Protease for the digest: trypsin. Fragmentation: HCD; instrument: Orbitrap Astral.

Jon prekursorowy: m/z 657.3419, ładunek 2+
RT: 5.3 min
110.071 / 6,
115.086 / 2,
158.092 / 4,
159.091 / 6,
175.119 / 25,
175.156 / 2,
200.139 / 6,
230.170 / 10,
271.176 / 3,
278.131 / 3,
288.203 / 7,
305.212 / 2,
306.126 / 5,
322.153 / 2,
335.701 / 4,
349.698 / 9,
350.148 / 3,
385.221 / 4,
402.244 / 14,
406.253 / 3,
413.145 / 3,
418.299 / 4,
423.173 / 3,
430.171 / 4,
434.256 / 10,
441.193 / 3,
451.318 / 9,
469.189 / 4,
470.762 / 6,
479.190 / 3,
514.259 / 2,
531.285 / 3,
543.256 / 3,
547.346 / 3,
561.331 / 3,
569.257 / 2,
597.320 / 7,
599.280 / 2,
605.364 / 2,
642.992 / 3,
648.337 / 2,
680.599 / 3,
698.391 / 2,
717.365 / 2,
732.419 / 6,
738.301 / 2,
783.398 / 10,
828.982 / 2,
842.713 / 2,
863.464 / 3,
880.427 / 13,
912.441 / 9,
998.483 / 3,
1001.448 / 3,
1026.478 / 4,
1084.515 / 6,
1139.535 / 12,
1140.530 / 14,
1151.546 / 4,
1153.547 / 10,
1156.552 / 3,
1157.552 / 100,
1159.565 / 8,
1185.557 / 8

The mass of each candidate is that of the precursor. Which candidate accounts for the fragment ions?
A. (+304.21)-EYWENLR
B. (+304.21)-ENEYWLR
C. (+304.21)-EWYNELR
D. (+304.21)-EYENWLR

Chosen: A ((+304.21)-EYWENLR). Matched b and y ion counts: 11 for A, 5 for B, 7 for C and 7 for D.

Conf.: secure
Fragment matches: {"y1+": 175.119, "y3+": 402.244, "y6+": 880.427, "b3+": 783.398, "b1+": 434.256, "b4+": 912.441, "b2+": 597.320, "y2+": 288.203, "immonium W": 159.091, "y1-NH3+": 158.092, "y3-NH3+": 385.221, "WEN internal": 430.171, "b5+": 1026.478, "y2-NH3+": 271.176, "WENL internal": 543.256, "y4+": 531.285, "YWE internal": 479.190, "a5+": 998.483, "precursor-H2O++": 648.337, "cleaved tag": 305.212, "y5+": 717.365, "y4-NH3+": 514.259}